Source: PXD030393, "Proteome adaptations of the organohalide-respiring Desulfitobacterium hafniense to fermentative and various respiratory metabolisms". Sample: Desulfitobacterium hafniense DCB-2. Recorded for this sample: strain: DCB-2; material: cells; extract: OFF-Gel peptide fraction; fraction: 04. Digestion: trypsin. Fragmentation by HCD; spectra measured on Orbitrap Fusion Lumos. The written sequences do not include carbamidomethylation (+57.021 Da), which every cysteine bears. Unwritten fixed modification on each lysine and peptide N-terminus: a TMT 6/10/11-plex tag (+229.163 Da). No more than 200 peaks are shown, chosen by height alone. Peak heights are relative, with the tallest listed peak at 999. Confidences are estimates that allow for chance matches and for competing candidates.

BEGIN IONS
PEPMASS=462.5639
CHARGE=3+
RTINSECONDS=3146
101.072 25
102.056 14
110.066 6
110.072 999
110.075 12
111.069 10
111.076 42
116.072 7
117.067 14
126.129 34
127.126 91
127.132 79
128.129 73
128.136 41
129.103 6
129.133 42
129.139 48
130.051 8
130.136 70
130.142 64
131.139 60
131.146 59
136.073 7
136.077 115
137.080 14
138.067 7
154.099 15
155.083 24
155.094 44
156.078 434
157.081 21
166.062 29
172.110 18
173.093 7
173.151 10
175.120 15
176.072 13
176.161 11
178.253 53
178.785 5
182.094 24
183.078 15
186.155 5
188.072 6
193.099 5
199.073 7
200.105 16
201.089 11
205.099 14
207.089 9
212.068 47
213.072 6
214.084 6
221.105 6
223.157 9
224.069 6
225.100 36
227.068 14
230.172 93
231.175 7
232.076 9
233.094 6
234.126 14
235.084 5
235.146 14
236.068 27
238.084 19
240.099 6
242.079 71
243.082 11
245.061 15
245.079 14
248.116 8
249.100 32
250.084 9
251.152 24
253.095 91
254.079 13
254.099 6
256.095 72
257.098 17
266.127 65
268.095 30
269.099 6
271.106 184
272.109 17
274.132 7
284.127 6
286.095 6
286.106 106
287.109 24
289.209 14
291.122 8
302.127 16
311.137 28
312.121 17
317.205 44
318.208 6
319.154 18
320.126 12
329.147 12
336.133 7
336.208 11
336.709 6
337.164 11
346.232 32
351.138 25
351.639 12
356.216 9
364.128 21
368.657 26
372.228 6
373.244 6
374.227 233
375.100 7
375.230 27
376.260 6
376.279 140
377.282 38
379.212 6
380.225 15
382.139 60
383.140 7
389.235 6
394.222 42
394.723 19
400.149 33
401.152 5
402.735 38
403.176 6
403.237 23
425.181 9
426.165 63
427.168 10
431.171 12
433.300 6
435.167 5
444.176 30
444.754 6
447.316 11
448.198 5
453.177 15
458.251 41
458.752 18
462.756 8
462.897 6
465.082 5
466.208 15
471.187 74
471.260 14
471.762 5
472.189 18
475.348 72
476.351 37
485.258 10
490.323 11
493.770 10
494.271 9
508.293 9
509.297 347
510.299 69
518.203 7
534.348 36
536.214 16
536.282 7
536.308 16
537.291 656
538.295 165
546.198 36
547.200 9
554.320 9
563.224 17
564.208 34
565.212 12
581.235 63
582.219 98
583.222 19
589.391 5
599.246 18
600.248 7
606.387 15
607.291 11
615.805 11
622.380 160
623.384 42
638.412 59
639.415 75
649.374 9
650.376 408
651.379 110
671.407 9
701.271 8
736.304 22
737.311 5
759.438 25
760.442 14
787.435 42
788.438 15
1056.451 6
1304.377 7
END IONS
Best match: SGYLHQAEDH (99%)
PTMs: only the fixed ones
Formula: C57[13C]4H89N16[15N]O20
Calculated monoisotopic mass: 1384.6574 Da
Precursor error: +9.0 ppm
Cleavages seen: 9 of 9
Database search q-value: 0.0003
Species: Desulfitobacterium hafniense
Order not fixed by the main ion series: none
Fragment matches:
110.072	Imm-H
537.291	b3
156.078	y1
650.376	b4
509.297	a3
374.227	b2
271.106	y2
538.295	b3 13C
622.380	a4
136.077	Imm-Y
651.379	b4 13C
582.219	y5-NH3
230.172	tag ion
127.126	reporter ion
253.095	y2-H2O
127.132	reporter ion
471.187	y4
128.129	reporter ion
130.136	reporter ion
510.299	a3 13C
266.127	int(HQ)
130.142	reporter ion
581.235	y5-H2O
382.139	y3-H2O
131.139	reporter ion
131.146	reporter ion
129.139	reporter ion
317.205	b1
394.222	b5^2
623.384	a4 13C
787.435	b5
111.076	Imm-H 13C
129.133	reporter ion
128.136	reporter ion
458.251	b6^2
126.129	reporter ion
400.149	y3
346.232	a2
444.176	int(QAED)
311.137	int(QAE-H2O)
375.230	b2 13C
368.657	y6^2
759.438	a5
101.072	Imm-Q
251.152	int(LH)
736.304	y6
157.081	y1 13C
583.222	y5-NH3 13C
394.723	b5^2 13C
599.246	y5
172.110	int(QA-CO)
458.752	b6^2 13C
472.189	y4 13C
272.109	y2 13C
200.105	int(QA)
466.208	int(HQAE)
453.177	y4-H2O
183.078	int(AE-H2O)
788.438	b5 13C
760.442	a5 13C
245.079	int(ED)
289.209	a1
102.056	Imm-E
137.080	Imm-Y 13C
227.068	int(ED-H2O)
329.147	int(QAE)
607.291	b9-NH3^2
337.164	int(HQA)
615.805	b9^2
201.089	int(AE)
485.258	b7-NH3^2
493.770	b7^2
494.271	b7^2 13C
223.157	int(LH-CO)
356.216	b2-H2O
291.122	y5-H2O^2
138.067	y1-H2O
383.140	y3-H2O 13C
600.248	y5 13C
231.175	tag ion 13C
173.093	int(AE-CO)
254.099	y2-H2O 13C
379.212	int(LHQ)
318.208	b1 13C
401.152	y3 13C
737.311	y6 13C